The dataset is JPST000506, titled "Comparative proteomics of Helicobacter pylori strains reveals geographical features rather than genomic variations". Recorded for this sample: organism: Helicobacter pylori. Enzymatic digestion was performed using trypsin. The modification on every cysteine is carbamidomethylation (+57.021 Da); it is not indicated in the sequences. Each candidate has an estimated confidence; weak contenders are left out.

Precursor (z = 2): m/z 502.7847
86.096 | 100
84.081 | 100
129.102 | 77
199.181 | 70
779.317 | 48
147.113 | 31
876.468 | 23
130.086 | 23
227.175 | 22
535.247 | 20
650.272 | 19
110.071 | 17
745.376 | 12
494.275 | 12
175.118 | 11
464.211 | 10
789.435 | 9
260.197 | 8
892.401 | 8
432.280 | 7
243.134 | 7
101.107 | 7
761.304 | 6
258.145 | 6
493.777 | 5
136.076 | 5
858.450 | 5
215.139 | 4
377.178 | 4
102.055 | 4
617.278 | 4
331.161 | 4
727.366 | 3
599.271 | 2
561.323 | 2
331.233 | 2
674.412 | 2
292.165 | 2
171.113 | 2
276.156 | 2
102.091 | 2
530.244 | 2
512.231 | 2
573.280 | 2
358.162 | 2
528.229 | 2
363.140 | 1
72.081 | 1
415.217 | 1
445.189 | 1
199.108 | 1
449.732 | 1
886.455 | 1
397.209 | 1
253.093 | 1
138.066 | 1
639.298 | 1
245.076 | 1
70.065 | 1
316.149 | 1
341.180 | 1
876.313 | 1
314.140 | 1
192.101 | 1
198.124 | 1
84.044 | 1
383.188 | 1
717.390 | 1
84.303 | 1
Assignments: 147.113 -> y1 +K, 260.197 -> y2 +I, 331.233 -> y3 +A, 432.280 -> y4 +T, 561.323 -> y5 +E, 674.412 -> y6 +L, 789.435 -> y7 +D, 876.468 -> y8 +S, 331.161 -> b3 +KSD, 745.376 -> b7, 858.450 -> b8 +I, 129.102 -> y1-H2O, 130.086 -> y1-NH3, 198.124 -> b2-H2O, 199.108 -> b2-NH3, 727.366 -> b7-H2O, 101.107 -> a1, 493.777 -> precursor-H2O^2, 494.275 -> precursor-NH3^2, 316.149 -> int SDL, 358.162 -> int DLE, 415.217 -> int LETA, 445.189 -> int SDLE, 84.044 -> immonium E-H2O, 84.081 -> immonium K-NH3, 86.096 -> immonium L/I, 102.055 -> immonium E
Proposed sequence: KSDLETAIK (99%)
Chemical formula: C43H77N11O16; Error: -0.1 ppm; Bonds covered: 8 of 8; Taxon: Helicobacter pylori; Measured neutral mass: 1003.555 Da